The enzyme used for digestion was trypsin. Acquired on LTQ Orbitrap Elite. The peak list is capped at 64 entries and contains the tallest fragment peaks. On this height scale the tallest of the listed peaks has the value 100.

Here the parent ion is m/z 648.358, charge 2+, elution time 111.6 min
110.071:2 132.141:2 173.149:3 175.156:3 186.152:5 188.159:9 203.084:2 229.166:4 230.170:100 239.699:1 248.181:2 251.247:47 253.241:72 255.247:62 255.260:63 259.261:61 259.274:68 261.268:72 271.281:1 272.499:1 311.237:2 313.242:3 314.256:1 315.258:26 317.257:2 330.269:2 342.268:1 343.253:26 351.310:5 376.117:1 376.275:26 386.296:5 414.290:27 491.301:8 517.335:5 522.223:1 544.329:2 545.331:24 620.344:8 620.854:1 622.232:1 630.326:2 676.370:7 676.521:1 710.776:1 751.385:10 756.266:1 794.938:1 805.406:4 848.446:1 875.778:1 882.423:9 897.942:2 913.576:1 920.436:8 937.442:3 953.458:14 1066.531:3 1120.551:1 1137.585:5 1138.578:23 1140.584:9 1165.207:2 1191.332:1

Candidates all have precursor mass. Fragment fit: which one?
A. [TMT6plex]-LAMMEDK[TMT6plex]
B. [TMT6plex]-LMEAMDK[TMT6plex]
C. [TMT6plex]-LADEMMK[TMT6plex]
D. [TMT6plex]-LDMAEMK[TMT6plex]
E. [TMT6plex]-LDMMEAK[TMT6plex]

A = [TMT6plex]-LAMMEDK[TMT6plex].

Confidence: 99%
Marked peaks:
230.17  whole tag
414.29  b(2)+
376.28  y(1)+
343.25  b(1)+
315.26  a(1)+
545.33  b(3)+
953.46  y(6)+
751.39  y(4)+
882.42  y(5)+
920.44  b(6)+
491.30  y(2)+
620.34  y(3)+
676.37  b(4)+
386.30  a(2)+
517.34  a(3)+
805.41  b(5)+
376.12  int MED